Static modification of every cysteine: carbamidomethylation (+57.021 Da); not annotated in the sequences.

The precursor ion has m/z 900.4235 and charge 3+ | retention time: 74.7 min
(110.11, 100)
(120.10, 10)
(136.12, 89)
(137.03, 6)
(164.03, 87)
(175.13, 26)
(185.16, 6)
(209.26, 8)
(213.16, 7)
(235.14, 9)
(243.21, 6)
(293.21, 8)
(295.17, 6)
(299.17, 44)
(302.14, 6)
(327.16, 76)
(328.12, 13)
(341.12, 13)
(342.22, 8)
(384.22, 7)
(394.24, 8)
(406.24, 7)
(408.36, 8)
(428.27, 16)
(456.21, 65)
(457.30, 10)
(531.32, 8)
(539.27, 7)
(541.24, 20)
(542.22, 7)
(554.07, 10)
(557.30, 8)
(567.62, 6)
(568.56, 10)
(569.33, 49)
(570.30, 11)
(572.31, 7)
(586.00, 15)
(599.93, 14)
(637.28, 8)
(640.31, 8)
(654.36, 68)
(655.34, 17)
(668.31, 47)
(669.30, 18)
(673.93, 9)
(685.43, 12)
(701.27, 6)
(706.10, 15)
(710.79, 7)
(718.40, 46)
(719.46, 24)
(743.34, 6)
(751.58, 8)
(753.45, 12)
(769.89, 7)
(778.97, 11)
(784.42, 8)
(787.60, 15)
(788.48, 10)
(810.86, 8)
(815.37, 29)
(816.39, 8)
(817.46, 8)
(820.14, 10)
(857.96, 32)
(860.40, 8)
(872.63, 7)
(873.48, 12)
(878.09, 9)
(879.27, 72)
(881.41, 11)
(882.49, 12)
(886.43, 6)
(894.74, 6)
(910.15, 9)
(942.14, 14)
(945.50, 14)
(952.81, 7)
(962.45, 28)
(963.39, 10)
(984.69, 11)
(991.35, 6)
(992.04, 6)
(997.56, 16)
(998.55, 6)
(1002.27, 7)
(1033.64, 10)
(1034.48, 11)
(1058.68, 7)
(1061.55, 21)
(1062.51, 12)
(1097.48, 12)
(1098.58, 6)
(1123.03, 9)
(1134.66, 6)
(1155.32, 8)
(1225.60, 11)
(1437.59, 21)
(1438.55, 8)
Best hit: YYEIVFM(ox)VHPDQSEQVPGM(ox)IER
Posterior probability: 99%
Modified residues: oxidation on M7 and oxidation on M19
Formula: C120H179N29O38S2
Precursor mass error: +2.9 ppm
Matched intensity: 53%
Residues the ladder does not order: P10-D11, S13-E14, P17-M19, I20-E21
Matched peaks: 110.11 -> imm. H | 136.12 -> imm. Y | 327.16 -> b_2 | 456.21 -> b_3 | 569.33 -> b_4 | 668.31 -> b_5 | 718.40 -> y_6 | 299.17 -> a_2 | 815.37 -> b_6 | 962.45 -> b_7 | 175.13 -> y_1 | 719.46 -> y_6 13C | 1061.55 -> b_8 | 541.24 -> a_4 or y_14-H2O+++ | 669.30 -> b_5 13C | 428.27 -> a_3 | 706.10 -> b_11++ | 942.14 -> b_15++ | 945.50 -> y_8 | 599.93 -> b_9++ | 1062.51 -> b_8 13C | 570.30 -> b_4 13C | 120.10 -> imm. F | 963.39 -> b_7 13C | 820.14 -> y_14++ | 457.30 -> b_3 13C | 878.09 -> b_14++ | 1123.03 -> y_19++ | 817.46 -> y_7 | 640.31 -> a_5 | 810.86 -> y_14-H2O++ | 209.26 -> y_3++ | 816.39 -> b_6 13C | 860.40 -> y_15-H2O++ | 751.58 -> y_13++ | 769.89 -> b_12++ | 701.27 -> y_6-NH3

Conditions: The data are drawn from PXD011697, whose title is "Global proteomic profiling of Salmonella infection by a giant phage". Sample conditions: organism: Salmonella enterica serovar Typhimurium; material: cells; medium: M9CA medium with glucose. Digestion was done with trypsin. Spectra were acquired on Orbitrap Fusion Lumos. Fragments were measured at unit resolution, so match them within 0.5 m/z.